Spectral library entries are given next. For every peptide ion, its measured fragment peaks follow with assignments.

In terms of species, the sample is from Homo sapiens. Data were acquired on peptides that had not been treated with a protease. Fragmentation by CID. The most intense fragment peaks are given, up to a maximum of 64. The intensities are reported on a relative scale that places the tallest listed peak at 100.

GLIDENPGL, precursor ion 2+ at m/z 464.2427
151.125/2
178.251/14
284.197/5 b3
286.176/17 y3
348.158/1
383.229/22
399.223/3 b4
400.219/100 y4
406.222/2
415.182/2
431.085/2
446.232/1
446.728/1
447.118/41
510.255/6 b5-18
528.266/99 b5
528.301/1
544.280/22
624.298/2 b6-18
625.287/1 b6-17
626.281/2 y6-18
641.331/1
642.308/13 b6
644.289/10 y6
757.374/1 y7
778.371/2 b8-18
796.384/3 b8
809.422/1
Confidence: high